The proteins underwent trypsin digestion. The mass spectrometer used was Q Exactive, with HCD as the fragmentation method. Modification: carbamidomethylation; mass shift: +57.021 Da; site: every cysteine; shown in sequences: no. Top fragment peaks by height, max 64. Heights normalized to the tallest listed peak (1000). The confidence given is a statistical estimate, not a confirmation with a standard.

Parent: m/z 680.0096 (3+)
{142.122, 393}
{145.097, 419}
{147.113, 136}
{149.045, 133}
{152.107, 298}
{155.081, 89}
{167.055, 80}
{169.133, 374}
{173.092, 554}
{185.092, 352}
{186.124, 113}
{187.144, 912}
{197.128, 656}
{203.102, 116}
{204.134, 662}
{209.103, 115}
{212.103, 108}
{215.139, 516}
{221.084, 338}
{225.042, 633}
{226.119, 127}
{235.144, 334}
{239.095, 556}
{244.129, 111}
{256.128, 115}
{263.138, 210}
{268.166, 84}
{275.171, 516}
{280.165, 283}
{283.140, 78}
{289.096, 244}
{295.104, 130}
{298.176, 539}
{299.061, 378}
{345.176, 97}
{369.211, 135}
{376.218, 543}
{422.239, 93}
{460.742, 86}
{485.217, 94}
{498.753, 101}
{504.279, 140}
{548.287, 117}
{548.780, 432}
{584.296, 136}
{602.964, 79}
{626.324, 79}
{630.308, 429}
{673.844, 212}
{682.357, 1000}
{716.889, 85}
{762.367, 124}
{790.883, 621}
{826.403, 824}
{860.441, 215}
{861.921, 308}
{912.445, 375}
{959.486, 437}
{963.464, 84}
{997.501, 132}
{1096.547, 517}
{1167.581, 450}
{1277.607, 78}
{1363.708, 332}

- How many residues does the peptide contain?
  20 residues.

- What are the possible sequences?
  LTTAAGCPVAHNQNVQTAGK (firm, 99%)

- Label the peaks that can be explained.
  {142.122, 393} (unknown)
{145.097, 419} (TA-28 internal)
{147.113, 136} (y1)
{149.045, 133} (unknown)
{152.107, 298} (unknown)
{155.081, 89} (TA-18 internal)
{167.055, 80} (unknown)
{169.133, 374} (unknown)
{173.092, 554} (TA internal)
{185.092, 352} (TT-18 internal)
{186.124, 113} (y2-18)
{187.144, 912} (a2)
{197.128, 656} (b2-18)
{203.102, 116} (TT internal)
{204.134, 662} (y2)
{209.103, 115} (AH internal)
{212.103, 108} (unknown)
{215.139, 516} (b2)
{221.084, 338} (unknown)
{225.042, 633} (unknown)
{226.119, 127} (unknown)
{235.144, 334} (unknown)
{239.095, 556} (unknown)
{244.129, 111} (y5-17^2)
{256.128, 115} (unknown)
{263.138, 210} (unknown)
{268.166, 84} (PVA internal)
{275.171, 516} (y3)
{280.165, 283} (unknown)
{283.140, 78} (unknown)
{289.096, 244} (AGC internal)
{295.104, 130} (unknown)
{298.176, 539} (b3-18)
{299.061, 378} (unknown)
{345.176, 97} (TTAA internal)
{369.211, 135} (b4-18)
{376.218, 543} (y4)
{422.239, 93} (unknown)
{460.742, 86} (unknown)
{485.217, 94} (unknown)
{498.753, 101} (unknown)
{504.279, 140} (y5)
{548.287, 117} (unknown)
{548.780, 432} (y10^2)
{584.296, 136} (y11^2)
{602.964, 79} (unknown)
{626.324, 79} (unknown)
{630.308, 429} (unknown)
{673.844, 212} (y13-17^2)
{682.357, 1000} (y13^2)
{716.889, 85} (unknown)
{762.367, 124} (y14^2)
{790.883, 621} (y15^2)
{826.403, 824} (y16^2)
{860.441, 215} (unknown)
{861.921, 308} (y17^2)
{912.445, 375} (y18^2)
{959.486, 437} (y9)
{963.464, 84} (unknown)
{997.501, 132} (unknown)
{1096.547, 517} (y10)
{1167.581, 450} (y11)
{1277.607, 78} (unknown)
{1363.708, 332} (y13)

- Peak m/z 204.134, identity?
  The m/z 204.134 peak is y2, meaning the last 2 residues (GK), charge 1+.

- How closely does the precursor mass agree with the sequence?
  We calculate m/z 680.0093, so the error is +0.4 ppm.